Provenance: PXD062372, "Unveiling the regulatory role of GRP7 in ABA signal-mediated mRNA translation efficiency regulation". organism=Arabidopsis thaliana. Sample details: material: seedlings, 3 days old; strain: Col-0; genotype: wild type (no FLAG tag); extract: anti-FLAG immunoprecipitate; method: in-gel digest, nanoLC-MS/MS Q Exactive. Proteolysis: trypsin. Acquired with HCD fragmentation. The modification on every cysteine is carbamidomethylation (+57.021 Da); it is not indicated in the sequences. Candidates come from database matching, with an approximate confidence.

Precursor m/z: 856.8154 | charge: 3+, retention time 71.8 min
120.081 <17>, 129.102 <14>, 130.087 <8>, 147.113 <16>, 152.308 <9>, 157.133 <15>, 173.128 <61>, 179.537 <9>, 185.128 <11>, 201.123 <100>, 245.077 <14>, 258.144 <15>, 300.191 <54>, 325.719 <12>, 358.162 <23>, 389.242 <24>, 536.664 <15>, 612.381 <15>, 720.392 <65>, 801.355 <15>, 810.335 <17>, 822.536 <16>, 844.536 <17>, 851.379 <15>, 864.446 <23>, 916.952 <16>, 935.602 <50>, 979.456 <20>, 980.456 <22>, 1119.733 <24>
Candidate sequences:
1. SLVVGRPILLALEDIDGSPSFLEK - 0.90
Modifications: none; Chemical formula: C117H194N28O36; Matched intensity: 75%; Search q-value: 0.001; Precursor neutral mass: 2567.424 Da; Order taken from the database: S1-L2, V4-R6, P7-L9, L10-A11, L12-D16, G17-S18, P19-F21, L22-E23
Fragment assignments:
120.081 <17> [imm(F)], 129.102 <14> [y1-H2O], 130.087 <8> [y1-NH3], 147.113 <16> [y1], 152.308 <9> [unknown], 157.133 <15> [internal LA-CO], 173.128 <61> [a2], 179.537 <9> [unknown], 185.128 <11> [internal LA], 201.123 <100> [b2], 245.077 <14> [internal ED], 258.144 <15> [y2-H2O], 300.191 <54> [b3], 325.719 <12> [unknown], 358.162 <23> [internal LED], 389.242 <24> [y3], 536.664 <15> [unknown], 612.381 <15> [b6], 720.392 <65> [y6], 801.355 <15> [unknown], 810.335 <17> [unknown], 822.536 <16> [unknown], 844.536 <17> [unknown], 851.379 <15> [unknown], 864.446 <23> [y8], 916.952 <16> [unknown], 935.602 <50> [b9], 979.456 <20> [unknown], 980.456 <22> [unknown], 1119.733 <24> [b11]